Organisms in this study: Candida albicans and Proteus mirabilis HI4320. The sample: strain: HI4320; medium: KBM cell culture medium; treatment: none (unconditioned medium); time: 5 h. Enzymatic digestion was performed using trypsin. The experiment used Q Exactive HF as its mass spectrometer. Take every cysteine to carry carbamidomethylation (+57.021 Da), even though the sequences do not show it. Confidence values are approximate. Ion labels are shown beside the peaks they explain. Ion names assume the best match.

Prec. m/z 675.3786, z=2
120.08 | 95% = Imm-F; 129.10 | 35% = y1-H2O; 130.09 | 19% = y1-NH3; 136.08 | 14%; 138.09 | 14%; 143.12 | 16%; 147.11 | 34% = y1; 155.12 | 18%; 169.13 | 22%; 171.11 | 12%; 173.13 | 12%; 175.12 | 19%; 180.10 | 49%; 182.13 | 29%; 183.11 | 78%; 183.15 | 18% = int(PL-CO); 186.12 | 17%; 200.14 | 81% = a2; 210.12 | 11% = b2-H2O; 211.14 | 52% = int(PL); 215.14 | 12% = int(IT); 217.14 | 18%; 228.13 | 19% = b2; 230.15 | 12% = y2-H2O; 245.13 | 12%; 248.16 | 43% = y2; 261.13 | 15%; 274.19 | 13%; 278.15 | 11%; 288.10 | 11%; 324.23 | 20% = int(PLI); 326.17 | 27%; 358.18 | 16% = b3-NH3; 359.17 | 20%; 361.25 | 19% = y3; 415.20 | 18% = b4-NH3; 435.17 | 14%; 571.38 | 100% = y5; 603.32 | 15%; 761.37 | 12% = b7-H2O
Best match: QVFGM[+15.9949]TVPLITK (prob. 90%)
Mods: oxidation on M5
Formula: C62H104N14O17S
Error: +0.1 ppm
Matched intensity: 57%
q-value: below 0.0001
Source protein: Tyrosine--tRNA ligase (tyrS, B4EWL6)
Location: 223-234
Organism: Proteus mirabilis
Residues the ladder does not order: Q1-V2, F3-V7, P8-L9